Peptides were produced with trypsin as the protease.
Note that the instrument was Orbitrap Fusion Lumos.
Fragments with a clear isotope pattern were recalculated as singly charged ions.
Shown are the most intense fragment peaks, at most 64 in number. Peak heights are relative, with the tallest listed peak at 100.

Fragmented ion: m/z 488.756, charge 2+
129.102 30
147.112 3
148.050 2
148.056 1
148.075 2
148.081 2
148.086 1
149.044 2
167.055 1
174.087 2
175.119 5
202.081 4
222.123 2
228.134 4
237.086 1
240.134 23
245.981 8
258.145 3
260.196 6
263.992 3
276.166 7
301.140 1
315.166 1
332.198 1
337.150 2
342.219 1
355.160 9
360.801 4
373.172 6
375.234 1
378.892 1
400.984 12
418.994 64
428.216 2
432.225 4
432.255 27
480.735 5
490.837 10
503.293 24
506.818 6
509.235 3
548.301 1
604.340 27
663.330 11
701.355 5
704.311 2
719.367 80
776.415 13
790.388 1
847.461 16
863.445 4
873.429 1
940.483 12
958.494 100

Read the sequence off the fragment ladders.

The 2+ precursor at m/z 488.756 corresponds to a neutral mass of 975.497 Da.

Reading the y ions from the C-terminus, with water plus a proton (19.018) as the start:
y1 175.119: +156.101 = R
y2 276.166: +101.047 = T
y3 375.234: +99.068 = V
y4 432.255: +57.021 = G
y5 503.293: +71.038 = A
y6 604.340: +101.047 = T
y7 719.367: +115.027 = D
y8 847.461: +128.094 = K
Delta (MH+ - last y): 129.04 = E

From a start of one proton (1.007), the b ions read from the N-terminal end:
b2 258.145: +257.138 = tentatively E + K, or R + T, order unknown
b3 373.172: +115.027 = D

The peptide in the match is EKDTAGVTR, at 975.499 Da by calculation.

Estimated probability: 0.99
Marked peaks: 175.119 (y1) | 228.134 (int. AGV) | 240.134 (b2-H2O) | 258.145 (b2) | 276.166 (y2) | 355.160 (b3-H2O) | 373.172 (b3) | 375.234 (y3) | 432.255 (y4) | 503.293 (y5) | 604.340 (y6) | 719.367 (y7) | 847.461 (y8)